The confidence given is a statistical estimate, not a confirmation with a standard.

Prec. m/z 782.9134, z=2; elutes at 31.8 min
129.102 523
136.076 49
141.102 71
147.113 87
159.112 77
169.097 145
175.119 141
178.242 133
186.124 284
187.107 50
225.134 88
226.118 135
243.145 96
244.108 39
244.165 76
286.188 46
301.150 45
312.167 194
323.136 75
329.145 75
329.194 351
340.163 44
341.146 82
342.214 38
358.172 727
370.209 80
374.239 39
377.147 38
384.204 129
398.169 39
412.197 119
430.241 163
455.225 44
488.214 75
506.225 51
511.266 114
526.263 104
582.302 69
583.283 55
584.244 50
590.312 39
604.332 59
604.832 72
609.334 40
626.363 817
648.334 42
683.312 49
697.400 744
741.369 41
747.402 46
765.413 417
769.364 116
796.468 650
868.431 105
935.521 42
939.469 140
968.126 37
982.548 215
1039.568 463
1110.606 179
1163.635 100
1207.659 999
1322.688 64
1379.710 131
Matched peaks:
b2-NH3: 169.10
y1: 175.12
b2: 186.12
b3-H2O: 225.13
b3-NH3: 226.12
b3: 243.15
int. GW: 244.11
int. KGD: 301.15
y3-NH3: 312.17
y3: 329.19
b4-H2O: 340.16
b4-NH3: 341.15
b4: 358.17
int. PAGW: 412.20
y4: 430.24
b5: 455.23
int. PAGWV: 511.27
b6: 526.26
int. PAGWVA: 582.30
b7: 583.28
y12^2: 604.33
y12^2+i: 604.83
y6-NH3: 609.33
y6: 626.36
y7: 697.40
a8: 741.37
b8: 769.36
y8: 796.47
b9: 868.43
b10: 939.47
y9: 982.55
y10: 1039.57
y11: 1110.61
y12: 1207.66
y13: 1322.69
y14: 1379.71
Sequence: GKGDPAGWVAPVTPGR
Estimated confidence: 0.99
Modifications: none
Monoisotopic mass: 1563.8158 Da
Mass error: -2.3 ppm
Backbone bonds with an ion: 12 of 15
Source protein: Large ribosomal subunit protein uL16 (rplP, A0A0H5B2S9)
Residues: 87-102
Observed mass: 1563.812 Da
Order taken from the database: G1-K2, P11-V12, P14-G15

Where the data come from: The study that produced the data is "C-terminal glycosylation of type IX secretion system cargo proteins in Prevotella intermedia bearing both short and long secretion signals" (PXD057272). The sample was obtained from Prevotella intermedia ATCC 25611 = DSM 20706. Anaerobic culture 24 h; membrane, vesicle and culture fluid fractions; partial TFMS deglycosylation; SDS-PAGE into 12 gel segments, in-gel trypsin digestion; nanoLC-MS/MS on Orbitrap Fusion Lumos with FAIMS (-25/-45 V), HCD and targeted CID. Experimental condition: strain: ATCC 25611; medium: brain-heart infusion and tryptic soy broth with hemin, vitamin K and cysteine; time: 24 h growth. Protease for the digest: trypsin. Instrument: Orbitrap Fusion Lumos.